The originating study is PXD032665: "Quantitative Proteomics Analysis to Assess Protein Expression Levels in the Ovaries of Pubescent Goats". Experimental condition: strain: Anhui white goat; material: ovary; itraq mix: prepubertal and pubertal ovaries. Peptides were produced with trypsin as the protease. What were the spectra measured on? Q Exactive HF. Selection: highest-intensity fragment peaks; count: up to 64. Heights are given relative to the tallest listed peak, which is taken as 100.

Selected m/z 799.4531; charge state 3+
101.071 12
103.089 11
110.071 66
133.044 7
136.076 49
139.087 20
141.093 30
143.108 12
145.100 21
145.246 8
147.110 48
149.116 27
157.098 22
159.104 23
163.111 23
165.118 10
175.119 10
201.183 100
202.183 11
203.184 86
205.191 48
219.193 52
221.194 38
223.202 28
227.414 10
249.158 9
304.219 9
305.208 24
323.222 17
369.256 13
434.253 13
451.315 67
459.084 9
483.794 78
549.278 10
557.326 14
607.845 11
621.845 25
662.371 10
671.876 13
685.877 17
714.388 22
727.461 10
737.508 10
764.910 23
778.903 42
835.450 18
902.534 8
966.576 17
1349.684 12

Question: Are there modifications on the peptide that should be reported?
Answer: Yes, the peptide carries an iTRAQ 8-plex tag on the N-terminus, an iTRAQ 8-plex tag on K1 and an iTRAQ 8-plex tag on K12.

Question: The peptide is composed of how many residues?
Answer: It contains 12 residues.

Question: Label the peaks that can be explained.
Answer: {"451.315": "y1", "727.461": "y3", "737.508": "b1", "369.256": "b1++", "966.576": "b3", "483.794": "b3++", "557.326": "b4++", "621.845": "b5++", "685.877": "b6++", "714.388": "b7++", "778.903": "b8++", "835.450": "b9++", "101.071": "imm. Q", "136.076": "imm. Y", "305.208": "tag ion"}

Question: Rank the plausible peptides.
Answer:
1. (+304.21)-K(+304.21)NDFEQGELYLK(+304.21) (confidence 0.99)

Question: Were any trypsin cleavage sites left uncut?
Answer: Yes; the enzyme missed 1, after K1.